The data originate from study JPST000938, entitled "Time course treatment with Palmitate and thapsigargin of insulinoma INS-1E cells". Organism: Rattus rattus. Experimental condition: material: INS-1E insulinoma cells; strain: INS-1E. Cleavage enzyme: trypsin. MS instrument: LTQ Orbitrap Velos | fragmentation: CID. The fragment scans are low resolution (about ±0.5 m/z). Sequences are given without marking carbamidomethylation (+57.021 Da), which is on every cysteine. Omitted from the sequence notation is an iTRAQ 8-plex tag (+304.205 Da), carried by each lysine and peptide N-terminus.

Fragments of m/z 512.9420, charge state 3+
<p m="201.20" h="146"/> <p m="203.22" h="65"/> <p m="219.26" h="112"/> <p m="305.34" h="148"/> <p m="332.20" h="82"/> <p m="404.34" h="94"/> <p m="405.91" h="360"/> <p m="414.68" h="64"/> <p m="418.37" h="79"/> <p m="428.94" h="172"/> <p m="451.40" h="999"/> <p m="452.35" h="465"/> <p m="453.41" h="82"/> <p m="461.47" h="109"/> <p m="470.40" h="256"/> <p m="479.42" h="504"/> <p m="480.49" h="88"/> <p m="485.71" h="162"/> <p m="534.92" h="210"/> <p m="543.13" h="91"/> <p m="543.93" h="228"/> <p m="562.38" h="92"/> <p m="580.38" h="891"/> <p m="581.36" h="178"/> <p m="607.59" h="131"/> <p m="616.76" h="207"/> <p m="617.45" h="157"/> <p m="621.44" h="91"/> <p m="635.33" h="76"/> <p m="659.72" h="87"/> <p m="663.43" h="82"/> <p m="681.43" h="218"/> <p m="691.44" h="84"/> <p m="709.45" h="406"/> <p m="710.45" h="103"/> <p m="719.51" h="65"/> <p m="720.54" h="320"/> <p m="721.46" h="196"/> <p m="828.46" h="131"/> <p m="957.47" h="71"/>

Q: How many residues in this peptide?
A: Residue count: 7.

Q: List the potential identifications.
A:
#1 FQTM(ox)EEK 0.99

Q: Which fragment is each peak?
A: 451.40: y1, 709.45: y3, 428.94: y4^2, 681.43: b3, 828.46: b4, 414.68: b4^2, 543.93: b6^2, 691.44: y3-H2O, 663.43: b3-H2O, 405.91: b4-H2O^2, 470.40: b5-H2O^2 or y5-H2O^2, 479.42: y5^2 or b5^2, 562.38: b2-H2O or y2-H2O, 580.38: y2 or b2, 710.45: y3 isotope

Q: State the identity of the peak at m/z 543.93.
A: Identity of m/z 543.93: b6^2 - the first 6 residues (FQTMEE), charge 2+.

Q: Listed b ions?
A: b3, b4 and b6.

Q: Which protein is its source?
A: Large ribosomal subunit protein uL3 (Rpl3, P21531, Rattus norvegicus), residues 379 to 385.